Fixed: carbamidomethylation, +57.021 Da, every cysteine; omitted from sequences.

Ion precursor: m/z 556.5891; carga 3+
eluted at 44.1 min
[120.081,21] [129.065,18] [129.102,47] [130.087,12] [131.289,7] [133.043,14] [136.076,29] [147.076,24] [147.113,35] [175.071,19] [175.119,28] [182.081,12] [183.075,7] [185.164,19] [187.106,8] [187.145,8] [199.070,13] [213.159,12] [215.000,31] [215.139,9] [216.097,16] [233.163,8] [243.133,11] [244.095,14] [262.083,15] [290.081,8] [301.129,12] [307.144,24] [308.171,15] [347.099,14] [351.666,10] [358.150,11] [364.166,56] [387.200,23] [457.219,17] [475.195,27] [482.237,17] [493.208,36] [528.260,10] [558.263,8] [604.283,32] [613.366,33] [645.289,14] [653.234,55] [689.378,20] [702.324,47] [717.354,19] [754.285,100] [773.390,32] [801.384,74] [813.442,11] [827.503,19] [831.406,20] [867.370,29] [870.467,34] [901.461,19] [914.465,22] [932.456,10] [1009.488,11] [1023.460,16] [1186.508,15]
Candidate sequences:
1) SSGIHYGVITCEGCK, probability 99%
Calculated mass: 1666.7443 Da
Explained intensity: 66%
Observed mass: 1666.745 Da
Peak identities: {"y1": 147.113, "y2": 307.144, "y3": 364.166, "y4": 493.208, "y5": 653.234, "y6": 754.285, "y7": 867.370, "y9": 1023.460, "y10": 1186.508, "b2": 175.071, "b5": 482.237, "b6": 645.289, "b7": 702.324, "b7 2+": 351.666, "b8": 801.384, "b9": 914.465, "y1-H2O": 129.102, "y1-NH3": 130.087, "y4-H2O": 475.195, "a2": 147.076, "a8": 773.390, "int(VI-CO)": 185.164, "int(IT-CO)": 187.145, "int(VI)": 213.159, "int(IT)": 215.139, "int(TC)": 262.083, "int(CE)": 290.081, "int(HY)": 301.129, "int(GIH)": 308.171, "int(CEG)": 347.099, "int(HYG)": 358.150, "int(HYGV)": 457.219, "immonium C(cam)": 133.043, "immonium Y": 136.076}

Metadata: Organisms in this study: Bos taurus and Mus musculus. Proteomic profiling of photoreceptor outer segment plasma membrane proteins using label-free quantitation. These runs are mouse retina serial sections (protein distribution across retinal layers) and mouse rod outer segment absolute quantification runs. Proteins were cut into peptides with trypsin. The instrument was Q Exactive HF, and the fragmentation method was HCD.